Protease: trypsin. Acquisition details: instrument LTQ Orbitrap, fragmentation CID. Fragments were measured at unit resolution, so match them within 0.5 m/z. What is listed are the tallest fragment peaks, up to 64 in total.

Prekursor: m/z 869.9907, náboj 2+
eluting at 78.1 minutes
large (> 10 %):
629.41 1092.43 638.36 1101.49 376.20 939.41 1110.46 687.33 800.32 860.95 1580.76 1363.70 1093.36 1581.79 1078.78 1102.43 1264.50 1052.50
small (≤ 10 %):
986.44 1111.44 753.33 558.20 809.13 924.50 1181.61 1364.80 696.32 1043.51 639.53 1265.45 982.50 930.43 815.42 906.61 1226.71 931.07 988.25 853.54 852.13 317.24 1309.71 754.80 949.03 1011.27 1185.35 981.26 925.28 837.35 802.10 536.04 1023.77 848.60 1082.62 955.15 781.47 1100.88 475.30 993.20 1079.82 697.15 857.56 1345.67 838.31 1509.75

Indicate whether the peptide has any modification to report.
Yes. Modification list: a TMT 6/10/11-plex tag on the N-terminus and a TMT 6/10/11-plex tag on K10.

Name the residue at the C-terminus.
K (lysine).

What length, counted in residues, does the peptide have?
Number of residues: 10.

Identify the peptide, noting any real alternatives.
- [TMT6plex]-SLQEIWDYVK[TMT6plex] (confidence 99%)

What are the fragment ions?
638.36 y3+; 1101.49 b7+; 376.20 y1+; 939.41 y5+; 687.33 b4+; 800.32 b5+; 860.95 parent-H2O++; 1363.70 b9+; 1102.43 b7+ iso1; 1264.50 b8+; 1052.50 y6+; 986.44 b6+; 753.33 y4+; 558.20 b3+; 1181.61 y7+; 1364.80 b9+ iso1; 639.53 y3+ iso1; 1265.45 b8+ iso1; 317.24 b1+; 1309.71 y8+; 475.30 y2+; 1345.67 b9-H2O+

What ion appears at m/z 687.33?
Peak at m/z 687.33, assigned b4+: the first 4 residues (SLQE), charge 1+.

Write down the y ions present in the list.
y1, y2, y3, y4, y5, y6, y7 and y8.